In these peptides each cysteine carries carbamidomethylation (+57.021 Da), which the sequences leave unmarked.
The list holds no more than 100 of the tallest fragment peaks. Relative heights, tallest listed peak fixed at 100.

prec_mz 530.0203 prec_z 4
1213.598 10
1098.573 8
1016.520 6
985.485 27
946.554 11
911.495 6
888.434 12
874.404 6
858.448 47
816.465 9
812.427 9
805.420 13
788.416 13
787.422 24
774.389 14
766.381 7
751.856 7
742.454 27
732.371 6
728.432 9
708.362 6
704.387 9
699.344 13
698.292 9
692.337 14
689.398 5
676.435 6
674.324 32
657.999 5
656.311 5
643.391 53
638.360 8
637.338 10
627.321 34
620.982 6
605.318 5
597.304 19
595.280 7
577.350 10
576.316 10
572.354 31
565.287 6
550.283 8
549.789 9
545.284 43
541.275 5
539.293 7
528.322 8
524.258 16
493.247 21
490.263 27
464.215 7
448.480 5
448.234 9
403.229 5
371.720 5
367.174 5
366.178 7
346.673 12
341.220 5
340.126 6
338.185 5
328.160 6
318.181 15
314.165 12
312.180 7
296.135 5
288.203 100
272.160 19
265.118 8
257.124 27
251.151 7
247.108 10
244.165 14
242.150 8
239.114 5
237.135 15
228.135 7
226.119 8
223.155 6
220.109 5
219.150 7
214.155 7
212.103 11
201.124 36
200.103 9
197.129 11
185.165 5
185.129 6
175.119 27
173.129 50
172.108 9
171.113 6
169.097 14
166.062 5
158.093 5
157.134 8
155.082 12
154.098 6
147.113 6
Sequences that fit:
* GAQAPAGTHLDLPNFHSDLR - confident, 99%
PTMs: none | Theoretical neutral mass: 2116.0450 Da | Mass error: +3.3 ppm | Bonds covered: 14 of 19 | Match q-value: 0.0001 | Stretches of unproven order: G1-Q3, P5-A6, G7-T8, H9-L10
Fragment annotation:
m/z 158.093: y1-NH3
m/z 175.119: y1
m/z 226.119: internal-PAG
m/z 239.114: b3-H2O
m/z 257.124: b3
m/z 288.203: y2
m/z 296.135: internal-GTH
m/z 314.165: y5 2+
m/z 328.160: b4
m/z 340.126: internal-HSD
m/z 366.178: internal-HLD
m/z 367.174: internal-AGTH
m/z 403.229: y3
m/z 490.263: y4
m/z 493.247: y8 2+
m/z 541.275: y14 3+
m/z 549.789: y9 2+
m/z 597.304: y16 3+
m/z 620.982: y17 3+
m/z 627.321: y5
m/z 698.292: internal-PNFHSD
m/z 732.371: y12 2+
m/z 774.389: y6
m/z 888.434: y7
m/z 985.485: y8
m/z 1098.573: y9
m/z 1213.598: y10

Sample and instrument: Enzymatic digestion was performed using trypsin. The method of fragmentation was HCD.